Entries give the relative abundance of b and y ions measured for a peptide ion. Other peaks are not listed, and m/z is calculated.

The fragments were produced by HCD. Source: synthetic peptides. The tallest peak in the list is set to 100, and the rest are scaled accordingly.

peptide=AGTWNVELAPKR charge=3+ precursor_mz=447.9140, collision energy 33
> 129.0659 20.8 <b2>
> 175.1190 28.5 <y1>
> 200.6370 20.7 <y3++>
> 230.1135 9.1 <b3>
> 236.1555 12.5 <y4++>
> 292.6976 13.6 <y5++>
> 303.2139 5.7 <y2>
> 357.2189 8.1 <y6++>
> 400.2667 100.0 <y3>
> 406.7531 15.1 <y7++>
> 463.7745 27.9 <y8++>
> 471.3038 69.7 <y4>
> 530.2358 1.1 <b5>
> 556.8142 17.2 <y9++>
> 584.3879 71.9 <y5>
> 607.3380 2.4 <y10++>
> 629.3042 0.8 <b6>
> 635.8488 3.6 <y11++>
> 713.4304 79.4 <y6>
> 758.3468 0.8 <b7>
> 812.4988 29.8 <y7>
> 926.5418 23.4 <y8>
> 1112.6211 1.1 <y9>

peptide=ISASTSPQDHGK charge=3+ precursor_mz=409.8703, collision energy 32
> 147.1128 2.3 <y1>
> 201.1234 15.4 <b2>
> 204.1343 12.0 <y2>
> 272.1605 0.4 <b3>
> 292.6430 0.3 <y5++>
> 341.1694 18.4 <y6++>
> 341.1932 22.0 <y3>
> 359.1925 0.4 <b4>
> 384.6854 19.0 <y7++>
> 435.2092 5.0 <y8++>
> 456.2201 15.4 <y4>
> 478.7253 11.7 <y9++>
> 514.2438 4.0 <y10++>
> 557.7598 3.0 <y11++>
> 584.2787 10.4 <y5>
> 681.3315 100.0 <y6>
> 768.3635 43.0 <y7>
> 869.4112 19.7 <y8>
> 956.4432 22.4 <y9>
> 1027.4803 0.3 <y10>

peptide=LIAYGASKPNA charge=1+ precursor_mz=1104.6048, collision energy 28
> 227.1754 17.7 <b2>
> 298.2125 43.4 <b3>
> 301.1506 39.5 <y3>
> 429.2456 63.0 <y4>
> 461.2758 16.2 <b4>
> 516.2776 41.2 <y5>
> 518.2973 22.2 <b5>
> 587.3148 22.4 <y6>
> 589.3344 53.8 <b6>
> 644.3362 31.6 <y7>
> 676.3665 48.3 <b7>
> 804.4614 100.0 <b8>
> 807.3995 29.2 <y8>
> 878.4366 33.1 <y9>
> 901.5142 12.8 <b9>
> 1015.5571 18.5 <b10>

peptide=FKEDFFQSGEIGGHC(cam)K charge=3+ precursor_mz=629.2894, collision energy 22
> 147.1128 2.6 <y1>
> 276.1707 19.6 <b2>
> 307.1435 9.6 <y2>
> 336.1683 10.9 <y6++>
> 405.2133 2.8 <b3>
> 429.2003 5.2 <y8++>
> 471.7214 16.5 <b7++>
> 472.7164 10.4 <y9++>
> 501.2238 6.0 <y4>
> 515.2374 47.0 <b8++>
> 520.2402 4.5 <b4>
> 536.7457 4.3 <y10++>
> 558.2453 42.9 <y5>
> 608.2695 16.9 <b10++>
> 664.8115 4.2 <b11++>
> 671.3293 20.5 <y6>
> 683.8141 10.4 <y12++>
> 741.3275 13.2 <y13++>
> 790.3624 13.7 <b14++>
> 800.3719 4.5 <y7>
> 805.8488 100.0 <y14++>
> 814.3770 11.3 <b6>
> 857.3934 16.4 <y8>
> 870.3777 4.4 <b15++>
> 942.4356 10.0 <b7>
> 944.4254 28.5 <y9>
> 1215.5317 13.9 <b10>

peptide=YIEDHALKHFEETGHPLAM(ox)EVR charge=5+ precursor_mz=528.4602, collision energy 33
> 175.1190 19.9 <y1>
> 274.1874 39.4 <y2>
> 277.1547 10.9 <b2>
> 329.6452 4.3 <b5++>
> 403.2299 5.4 <y3>
> 416.2233 100.0 <y7++>
> 484.7527 3.9 <y8++>
> 511.2452 10.6 <y13+++>
> 550.2654 12.6 <y4>
> 554.2827 4.4 <b9++>
> 556.9315 11.8 <y14+++>
> 557.5985 4.9 <b14+++>
> 563.7873 4.4 <y10++>
> 599.6298 5.0 <y15+++>
> 621.3025 55.7 <y5>
> 628.3086 12.2 <y11++>
> 637.3245 8.5 <y16+++>
> 661.0035 9.0 <y17+++>
> 692.8299 13.4 <y12++>
> 734.3865 27.9 <y6>
> 745.0322 6.3 <y19+++>
> 766.3641 22.5 <y13++>
> 831.4393 32.8 <y7>
> 835.8941 8.7 <b14++>

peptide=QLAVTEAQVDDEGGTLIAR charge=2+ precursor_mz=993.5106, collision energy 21
> 175.1190 27.2 <y1>
> 242.1499 36.6 <b2>
> 246.1561 50.2 <y2>
> 313.1870 62.8 <b3>
> 359.2401 18.6 <y3>
> 412.2554 76.4 <b4>
> 472.3242 20.9 <y4>
> 642.3457 34.4 <b6>
> 687.4148 47.6 <y7>
> 713.3828 33.2 <b7>
> 787.8865 23.9 <y15++>
> 816.4574 26.4 <y8>
> 837.4207 16.5 <y16++>
> 841.4414 36.4 <b8>
> 931.4843 41.2 <y9>
> 940.5098 48.5 <b9>
> 1046.5112 100.0 <y10>
> 1145.5797 63.5 <y11>
> 1273.6383 54.6 <y12>
> 1344.6754 70.4 <y13>
> 1473.7180 44.3 <y14>
> 1574.7656 65.3 <y15>